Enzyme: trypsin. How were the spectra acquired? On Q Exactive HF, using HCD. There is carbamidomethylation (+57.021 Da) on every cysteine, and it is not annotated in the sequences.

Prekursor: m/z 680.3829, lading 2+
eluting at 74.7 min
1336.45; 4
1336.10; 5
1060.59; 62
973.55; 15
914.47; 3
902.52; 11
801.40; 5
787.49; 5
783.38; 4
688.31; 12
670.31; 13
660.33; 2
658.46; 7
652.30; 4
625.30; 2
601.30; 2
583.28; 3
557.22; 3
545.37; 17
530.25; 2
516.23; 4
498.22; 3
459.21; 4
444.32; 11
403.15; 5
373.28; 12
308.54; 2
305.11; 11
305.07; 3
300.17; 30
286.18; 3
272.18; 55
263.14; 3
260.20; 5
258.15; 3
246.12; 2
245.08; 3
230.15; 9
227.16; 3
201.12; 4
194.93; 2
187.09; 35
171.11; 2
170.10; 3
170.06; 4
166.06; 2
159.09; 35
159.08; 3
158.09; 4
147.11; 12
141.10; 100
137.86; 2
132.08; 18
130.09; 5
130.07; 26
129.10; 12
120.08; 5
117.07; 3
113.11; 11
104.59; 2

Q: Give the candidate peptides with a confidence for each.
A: {"LWSADEITALLK": 0.98}

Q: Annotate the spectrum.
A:
- y10, 1060.59
- a2, 272.18
- immonium W, 159.09
- b2, 300.17
- y5, 545.37
- y9, 973.55
- y3, 373.28
- y1, 147.11
- y1-H2O, 129.10
- y8, 902.52
- y4, 444.32
- y6, 658.46
- y1-NH3, 130.09
- y7, 787.49
- y2, 260.20
- int SADE, 403.15
- int DEIT, 459.21
- int SA, 159.08
- int ITA, 286.18
- int DE, 245.08

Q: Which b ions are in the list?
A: b2.

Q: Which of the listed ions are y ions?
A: y1, y2, y3, y4, y5, y6, y7, y8, y9 and y10.

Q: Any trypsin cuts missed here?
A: Zero missed sites.